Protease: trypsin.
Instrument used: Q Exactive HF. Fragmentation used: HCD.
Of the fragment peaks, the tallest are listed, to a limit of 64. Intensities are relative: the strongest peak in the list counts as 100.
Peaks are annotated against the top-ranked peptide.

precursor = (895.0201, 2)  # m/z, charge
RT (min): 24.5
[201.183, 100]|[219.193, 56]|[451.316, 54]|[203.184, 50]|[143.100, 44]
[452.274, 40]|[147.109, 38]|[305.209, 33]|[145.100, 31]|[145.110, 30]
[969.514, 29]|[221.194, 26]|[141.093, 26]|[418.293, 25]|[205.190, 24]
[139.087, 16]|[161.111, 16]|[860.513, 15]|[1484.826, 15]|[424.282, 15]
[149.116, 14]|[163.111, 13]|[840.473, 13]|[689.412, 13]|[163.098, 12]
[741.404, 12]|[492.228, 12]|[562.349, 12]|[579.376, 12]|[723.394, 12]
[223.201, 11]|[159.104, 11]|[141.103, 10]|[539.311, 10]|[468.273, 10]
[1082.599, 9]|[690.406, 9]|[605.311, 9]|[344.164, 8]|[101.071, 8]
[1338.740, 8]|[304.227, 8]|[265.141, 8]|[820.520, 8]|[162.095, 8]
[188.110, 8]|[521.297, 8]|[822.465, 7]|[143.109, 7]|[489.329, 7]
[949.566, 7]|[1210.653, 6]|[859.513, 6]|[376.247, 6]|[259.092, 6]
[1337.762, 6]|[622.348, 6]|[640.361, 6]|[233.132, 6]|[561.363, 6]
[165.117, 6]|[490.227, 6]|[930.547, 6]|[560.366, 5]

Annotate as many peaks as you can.
- y1, 451.316
- y2, 579.376
- y4, 820.520
- y5, 949.566
- y9, 1337.762
- b1, 452.274
- b2, 539.311
- b3, 640.361
- b4, 741.404
- b5, 840.473
- b6, 969.514
- b7, 1082.599
- b8, 1210.653
- b9, 1338.740
- y2-H2O, 561.363
- y2-NH3, 562.349
- y3-NH3, 690.406
- b2-H2O, 521.297
- b3-H2O, 622.348
- b4-H2O, 723.394
- b5-H2O, 822.465
- a1, 424.282
- imm(Q), 101.071
- intact tag, 305.209

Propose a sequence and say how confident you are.
  [iTRAQ8plex]-FSTTVELQQK[iTRAQ8plex] (99%)

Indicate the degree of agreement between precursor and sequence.
The deviation from the calculated m/z of 895.0194 is +0.8 ppm.

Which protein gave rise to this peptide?
Uncharacterized protein (MAE_03400, B0JMZ8), residues 147 to 156.

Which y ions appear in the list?
y1, y2, y4, y5 and y9.